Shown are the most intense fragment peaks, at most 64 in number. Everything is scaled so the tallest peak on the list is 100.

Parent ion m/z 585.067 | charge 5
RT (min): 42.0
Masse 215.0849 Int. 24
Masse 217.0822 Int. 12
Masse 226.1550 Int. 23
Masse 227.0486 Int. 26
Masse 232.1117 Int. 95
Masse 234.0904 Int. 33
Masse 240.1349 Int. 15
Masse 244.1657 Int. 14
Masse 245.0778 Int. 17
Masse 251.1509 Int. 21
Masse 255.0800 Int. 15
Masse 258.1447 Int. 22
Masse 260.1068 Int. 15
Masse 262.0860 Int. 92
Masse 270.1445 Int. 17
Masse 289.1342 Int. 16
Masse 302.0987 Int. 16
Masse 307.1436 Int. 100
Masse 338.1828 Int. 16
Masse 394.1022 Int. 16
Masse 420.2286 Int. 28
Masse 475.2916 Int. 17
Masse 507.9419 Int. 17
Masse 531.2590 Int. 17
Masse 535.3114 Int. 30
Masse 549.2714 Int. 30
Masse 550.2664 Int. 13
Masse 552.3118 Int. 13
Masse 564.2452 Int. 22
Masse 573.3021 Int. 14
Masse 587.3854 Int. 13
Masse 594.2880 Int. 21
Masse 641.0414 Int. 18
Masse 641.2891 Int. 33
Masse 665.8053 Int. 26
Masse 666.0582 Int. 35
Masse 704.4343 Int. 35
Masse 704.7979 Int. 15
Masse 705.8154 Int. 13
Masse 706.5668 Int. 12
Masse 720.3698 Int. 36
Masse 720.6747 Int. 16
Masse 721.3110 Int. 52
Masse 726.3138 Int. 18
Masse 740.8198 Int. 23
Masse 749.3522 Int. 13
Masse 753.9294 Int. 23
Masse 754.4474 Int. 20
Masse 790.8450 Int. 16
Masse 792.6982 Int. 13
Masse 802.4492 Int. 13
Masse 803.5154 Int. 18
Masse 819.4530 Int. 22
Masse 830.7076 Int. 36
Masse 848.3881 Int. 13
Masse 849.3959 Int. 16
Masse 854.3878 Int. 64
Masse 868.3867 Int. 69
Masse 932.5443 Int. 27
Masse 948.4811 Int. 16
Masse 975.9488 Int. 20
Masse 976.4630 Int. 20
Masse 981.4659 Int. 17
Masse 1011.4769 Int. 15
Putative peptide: TC[Carbamidomethyl]VADESHAGC[Carbamidomethyl]EKSLH[Carbamidomethyl]TLFGDELC[Carbamidomethyl]K
Probability correct: 0.40
Other candidates: TC[Carbamidomethyl]VADESHAGC[Carbamidomethyl]EK[Carbamidomethyl]SLHTLFGDELC[Carbamidomethyl]K (0.15); TC[Carbamidomethyl]VADESHAGC[Carbamidomethyl]E[Carbamidomethyl]KSLHTLFGDELC[Carbamidomethyl]K (0.10)
The peaks do not settle the modification site.
Observed mass: 2920.299 Da
Interpreted peaks under the best match: y2 307.1436; b2 262.0860; y7 868.3867; y22+++ 854.3878; y21+++ 830.7076; a2 234.0904; y4 549.2714; y3 420.2286; y16++ 975.9488; y8 981.4659; y4-H2O 531.2590; y2-H2O 289.1342; GDE internal 302.0987; y17++ 1011.4769; y19+++ 749.3522

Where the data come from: Species: Bos taurus. Sample conditions: material: commercial serum albumin preparation; commercial source: Sigma-Aldrich; extract: reduced, carbamidomethylated, trypsin digest. Digestion protease: trypsin. Instrument and fragmentation method: Q Exactive, HCD.